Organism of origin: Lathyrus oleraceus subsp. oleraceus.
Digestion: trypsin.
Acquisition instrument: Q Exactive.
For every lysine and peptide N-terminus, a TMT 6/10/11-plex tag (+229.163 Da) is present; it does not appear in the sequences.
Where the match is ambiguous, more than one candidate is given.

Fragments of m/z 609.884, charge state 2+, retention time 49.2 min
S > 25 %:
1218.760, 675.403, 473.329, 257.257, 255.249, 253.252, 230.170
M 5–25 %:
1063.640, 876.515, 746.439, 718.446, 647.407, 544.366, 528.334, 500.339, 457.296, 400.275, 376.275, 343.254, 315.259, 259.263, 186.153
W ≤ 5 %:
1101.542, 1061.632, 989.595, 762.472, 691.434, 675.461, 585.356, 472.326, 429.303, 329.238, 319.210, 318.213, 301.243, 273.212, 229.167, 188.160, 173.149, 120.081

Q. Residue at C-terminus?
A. Lysine (K)

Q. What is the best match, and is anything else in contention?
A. LGGAFAPK [very high]

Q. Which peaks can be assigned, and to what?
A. imm(F) at 120.081, intact tag at 230.170, a1 at 315.259, b1 at 343.254, y1 at 376.275, b2 at 400.275, a3 at 429.303, b3 at 457.296, y2 at 473.329, a4 at 500.339, b4 at 528.334, y3 at 544.366, a5 at 647.407, b5 at 675.403, y4 at 691.434, a6 at 718.446, b6 at 746.439, y5 at 762.472, y7 at 876.515, p at 1218.760

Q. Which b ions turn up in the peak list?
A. b1, b2, b3, b4, b5 and b6.